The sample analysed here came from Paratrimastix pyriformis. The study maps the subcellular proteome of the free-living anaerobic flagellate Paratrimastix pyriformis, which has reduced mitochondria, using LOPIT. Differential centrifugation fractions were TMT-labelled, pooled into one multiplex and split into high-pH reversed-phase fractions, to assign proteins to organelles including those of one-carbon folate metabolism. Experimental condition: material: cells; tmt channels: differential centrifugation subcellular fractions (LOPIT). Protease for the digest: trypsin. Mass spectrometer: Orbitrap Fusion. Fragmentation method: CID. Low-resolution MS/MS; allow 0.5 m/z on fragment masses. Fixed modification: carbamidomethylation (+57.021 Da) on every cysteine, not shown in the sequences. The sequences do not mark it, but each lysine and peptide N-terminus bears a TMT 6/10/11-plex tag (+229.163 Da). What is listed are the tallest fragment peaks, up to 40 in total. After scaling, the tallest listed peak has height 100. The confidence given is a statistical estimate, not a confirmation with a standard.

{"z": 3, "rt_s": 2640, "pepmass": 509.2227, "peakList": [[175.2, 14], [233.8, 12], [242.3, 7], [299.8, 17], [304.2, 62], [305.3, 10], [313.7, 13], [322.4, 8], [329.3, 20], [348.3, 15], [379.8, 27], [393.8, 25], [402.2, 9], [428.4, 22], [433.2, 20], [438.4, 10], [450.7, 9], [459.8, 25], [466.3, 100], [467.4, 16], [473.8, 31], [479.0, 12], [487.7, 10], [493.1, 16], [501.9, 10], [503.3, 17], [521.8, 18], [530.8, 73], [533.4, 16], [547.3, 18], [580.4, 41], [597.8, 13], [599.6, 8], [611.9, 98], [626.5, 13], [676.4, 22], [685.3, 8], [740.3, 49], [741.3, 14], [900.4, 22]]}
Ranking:
1. VHCCCFEER (99%)
Modified residues: only the fixed ones
Calculated monoisotopic mass: 1524.6475 Da
Bonds covered: 8 of 8
Precursor neutral mass: 1524.646 Da
Fragment ions: 175.2 = y1+, 304.2 = y2+, 433.2 = y3+, 580.4 = y4+, 740.3 = y5+, 900.4 = y6+, 450.7 = y6++, 530.8 = y7++, 599.6 = y8++, 329.3 = b1+, 466.3 = b2+, 233.8 = b2++, 626.5 = b3+, 313.7 = b3++, 393.8 = b4++, 473.8 = b5++, 547.3 = b6++, 611.9 = b7++, 676.4 = b8++, 521.8 = y7-H2O++, 438.4 = a2+, 503.3 = p-H2O+++, 467.4 = b2+ iso1, 741.3 = y5+ iso1